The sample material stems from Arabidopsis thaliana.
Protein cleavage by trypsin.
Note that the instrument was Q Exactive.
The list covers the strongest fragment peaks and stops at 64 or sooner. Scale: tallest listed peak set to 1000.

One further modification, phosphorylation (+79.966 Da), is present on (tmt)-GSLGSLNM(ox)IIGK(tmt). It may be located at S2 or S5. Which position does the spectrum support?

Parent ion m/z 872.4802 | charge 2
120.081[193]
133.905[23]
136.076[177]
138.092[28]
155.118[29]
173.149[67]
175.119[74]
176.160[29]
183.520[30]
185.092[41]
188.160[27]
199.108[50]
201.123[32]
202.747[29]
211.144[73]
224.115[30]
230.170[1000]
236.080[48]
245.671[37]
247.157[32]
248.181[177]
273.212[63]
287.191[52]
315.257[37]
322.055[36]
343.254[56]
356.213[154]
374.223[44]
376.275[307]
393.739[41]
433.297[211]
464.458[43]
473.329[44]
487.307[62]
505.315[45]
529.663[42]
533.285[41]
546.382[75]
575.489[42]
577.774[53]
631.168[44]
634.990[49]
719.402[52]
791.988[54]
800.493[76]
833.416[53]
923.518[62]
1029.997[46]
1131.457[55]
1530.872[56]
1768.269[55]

The site that agrees with b2 at 374.223 and b3 at 487.307 is S5 and not S2. The site is S5, that is, (tmt)-GSLGS(ph)LNM(ox)IIGK(tmt).

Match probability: 0.99
Annotation: tag ion 230.170 | b1 287.191 | b2-H2O 356.213 | b2 374.223 | y1 376.275 | y2 433.297 | b3 487.307 | y3 546.382